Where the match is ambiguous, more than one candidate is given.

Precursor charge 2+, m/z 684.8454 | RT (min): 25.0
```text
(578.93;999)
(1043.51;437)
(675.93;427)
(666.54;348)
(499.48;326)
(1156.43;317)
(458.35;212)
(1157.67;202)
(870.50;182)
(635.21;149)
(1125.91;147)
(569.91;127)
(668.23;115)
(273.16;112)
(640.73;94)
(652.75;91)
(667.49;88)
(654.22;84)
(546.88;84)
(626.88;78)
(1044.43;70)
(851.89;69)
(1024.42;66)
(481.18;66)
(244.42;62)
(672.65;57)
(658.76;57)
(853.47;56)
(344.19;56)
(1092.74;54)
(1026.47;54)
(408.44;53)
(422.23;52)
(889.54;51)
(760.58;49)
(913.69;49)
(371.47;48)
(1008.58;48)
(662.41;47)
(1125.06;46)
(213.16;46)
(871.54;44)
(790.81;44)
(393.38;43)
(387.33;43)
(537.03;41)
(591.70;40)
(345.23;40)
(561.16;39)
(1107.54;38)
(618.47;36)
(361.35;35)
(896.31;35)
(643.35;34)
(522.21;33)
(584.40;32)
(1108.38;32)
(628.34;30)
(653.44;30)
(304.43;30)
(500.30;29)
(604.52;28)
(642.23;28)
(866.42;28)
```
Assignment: VIIN[Ammonia-loss]GENM[Oxidation]PGTPK
Estimated probability: 0.70
Lower-ranked matches: something unlisted (0.30)
Neutral mass: 1367.676 Da
Assignments: b2 at 213.16 | y2 at 244.42 | y5 at 499.48 | y5 iso1 at 500.30 | y11-H2O^2+ at 569.91 | y11^2+ at 578.93 | y6-H2O at 628.34 | y12^2+ at 635.21 | prec-H2O^2+ at 675.93 | y7 at 760.58 | b8-NH3 at 853.47 | b8 at 870.50 | y8 at 889.54 | b10 at 1024.42 | y10-NH3 at 1026.47 | y10 at 1043.51 | y10 iso1 at 1044.43 | b11-H2O at 1107.54 | b11-H2O iso1 at 1108.38 | b11 at 1125.91 | y11 at 1156.43

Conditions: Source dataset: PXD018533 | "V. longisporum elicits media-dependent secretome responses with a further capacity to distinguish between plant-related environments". Sampled organism(s): Verticillium longisporum. Sample conditions: strain: Vl43; material: culture supernatant (exoproteome); medium: simulated xylem medium; time: 4 days in test medium after 4 days pre-culture. Protein cleavage by trypsin. Spectra were acquired by CID fragmentation; the instrument was LTQ Orbitrap Velos. Low-resolution MS/MS; allow 0.5 m/z on fragment masses.